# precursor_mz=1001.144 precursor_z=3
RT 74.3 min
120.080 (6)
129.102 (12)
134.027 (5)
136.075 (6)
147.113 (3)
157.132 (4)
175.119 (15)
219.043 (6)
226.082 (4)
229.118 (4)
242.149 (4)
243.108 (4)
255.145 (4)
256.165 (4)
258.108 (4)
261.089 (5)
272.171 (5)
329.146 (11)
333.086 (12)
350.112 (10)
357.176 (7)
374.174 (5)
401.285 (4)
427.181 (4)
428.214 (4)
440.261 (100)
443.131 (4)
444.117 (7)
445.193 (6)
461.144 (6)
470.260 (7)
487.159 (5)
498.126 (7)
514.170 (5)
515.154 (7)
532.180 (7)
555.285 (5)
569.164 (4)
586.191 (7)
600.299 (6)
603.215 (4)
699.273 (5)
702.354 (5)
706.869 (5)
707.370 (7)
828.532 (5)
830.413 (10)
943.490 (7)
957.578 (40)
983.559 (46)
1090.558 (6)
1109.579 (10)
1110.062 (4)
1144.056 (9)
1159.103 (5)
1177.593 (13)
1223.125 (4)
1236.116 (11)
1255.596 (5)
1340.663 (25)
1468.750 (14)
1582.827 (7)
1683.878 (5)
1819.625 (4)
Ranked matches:
#1 C(+57.02)GN(+0.98)QAAIMELDDTLKYSFLQFDPAPR (0.95)
Modifications: carbamidomethylation on C1 and deamidation on N3 | Monoisotopic mass: 3000.3997 Da | Bonds covered: 15 of 25 | Neutral mass: 3000.410 Da
Explained peaks: {"y4": 440.261, "y11": 1340.663, "y1": 175.119, "y12": 1468.750, "y10": 1177.593, "b3": 333.086, "y7": 830.413, "b4-NH3": 444.117, "b5-NH3": 515.154, "b5": 532.180, "b6-NH3": 586.191, "y8": 943.490, "b4": 461.144, "imm F": 120.080, "int LDDT": 445.193, "y9": 1090.558, "imm Y": 136.075, "int IME": 374.174, "b5-H2O": 514.170, "int ME": 261.089, "y6": 702.354, "b7-NH3": 699.273, "y2": 272.171, "y5": 555.285, "b6": 603.215, "int LD": 229.118, "b4-H2O": 443.131, "int AAI": 256.165, "y2-NH3": 255.145, "int LQ": 242.149}

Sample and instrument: Derived from Homo sapiens. Recorded for this sample: clinical group: histologically normal; time: fetal; material: testis; extract: basic reversed-phase peptide fractionation; method: basic reversed-phase fractionation, LTQ Orbitrap Elite; fraction: 23. For digestion, trypsin was used. Fragmentation = HCD.